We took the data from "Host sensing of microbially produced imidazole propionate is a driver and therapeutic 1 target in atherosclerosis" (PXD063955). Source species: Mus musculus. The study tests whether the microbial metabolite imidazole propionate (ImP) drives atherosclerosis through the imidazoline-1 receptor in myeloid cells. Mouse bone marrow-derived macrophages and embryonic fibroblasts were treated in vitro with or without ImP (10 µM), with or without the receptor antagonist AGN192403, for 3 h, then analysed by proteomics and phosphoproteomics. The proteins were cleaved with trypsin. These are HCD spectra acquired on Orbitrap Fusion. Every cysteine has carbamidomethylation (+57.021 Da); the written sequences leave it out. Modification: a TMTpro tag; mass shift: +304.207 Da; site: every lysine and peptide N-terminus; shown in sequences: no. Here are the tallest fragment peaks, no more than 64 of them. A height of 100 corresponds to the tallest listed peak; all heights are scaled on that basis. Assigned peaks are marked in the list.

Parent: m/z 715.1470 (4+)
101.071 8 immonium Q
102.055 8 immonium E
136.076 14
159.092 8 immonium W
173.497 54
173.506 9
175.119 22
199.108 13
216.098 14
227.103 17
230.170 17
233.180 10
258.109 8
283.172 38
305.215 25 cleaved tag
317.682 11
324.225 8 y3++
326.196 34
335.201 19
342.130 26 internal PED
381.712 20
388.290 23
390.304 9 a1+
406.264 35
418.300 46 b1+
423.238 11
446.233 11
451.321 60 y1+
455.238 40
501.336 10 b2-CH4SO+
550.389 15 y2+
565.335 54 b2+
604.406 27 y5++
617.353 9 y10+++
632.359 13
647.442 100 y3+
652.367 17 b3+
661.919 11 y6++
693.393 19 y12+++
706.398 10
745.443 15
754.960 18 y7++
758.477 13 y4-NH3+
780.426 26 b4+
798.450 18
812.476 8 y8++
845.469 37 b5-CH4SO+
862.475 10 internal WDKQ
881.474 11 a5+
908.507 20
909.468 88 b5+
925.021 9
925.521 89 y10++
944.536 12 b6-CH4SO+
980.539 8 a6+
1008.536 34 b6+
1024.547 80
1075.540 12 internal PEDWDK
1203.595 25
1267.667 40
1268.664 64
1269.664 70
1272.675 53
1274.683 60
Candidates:
#1 LM(+15.99)SQEVPEDWDKQPVK (very strong, 99%)
Chemical formula: C109[13C]21H208N24[15N]6O38S | Precursor error: +2.6 ppm | Cleavages seen: 13 of 15 | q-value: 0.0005 | From protein: Protein disulfide-isomerase (P4hb, P09103) | Position in protein: 357-372